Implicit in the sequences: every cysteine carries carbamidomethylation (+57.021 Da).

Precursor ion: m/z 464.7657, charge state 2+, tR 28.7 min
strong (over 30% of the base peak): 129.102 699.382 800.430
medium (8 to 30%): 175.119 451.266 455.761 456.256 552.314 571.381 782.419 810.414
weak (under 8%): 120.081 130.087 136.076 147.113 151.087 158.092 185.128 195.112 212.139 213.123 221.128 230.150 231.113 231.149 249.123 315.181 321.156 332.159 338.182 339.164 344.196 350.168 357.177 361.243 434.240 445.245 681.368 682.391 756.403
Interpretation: KTFTLYR
Match confidence: 0.99
Molecular formula: C44H69N11O11 | Calculated mass: 927.5178 Da | Precursor mass error: -1.0 ppm | Explained intensity: 69% | Bond coverage: 6 of 6
Annotated peaks: 800.430 = y6; 699.382 = y5; 552.314 = y4; 175.119 = y1; 782.419 = y6-H2O; 456.256 = parent-NH3 2+; 455.761 = parent-H2O 2+; 451.266 = y3; 321.156 = y2-NH3; 230.150 = b2; 338.182 = y2; 212.139 = b2-H2O; 213.123 = b2-NH3; 221.128 = int. TF-CO; 120.081 = Imm-F; 249.123 = int. TF; 350.168 = int. TFT; 681.368 = y5-H2O; 434.240 = y3-NH3; 158.092 = y1-NH3; 332.159 = int. TFT-H2O; 136.076 = Imm-Y; 231.113 = int. TF-H2O

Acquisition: Sample details: run type: standard. Precursor fragmentation: HCD. The sample consists of synthetic peptides.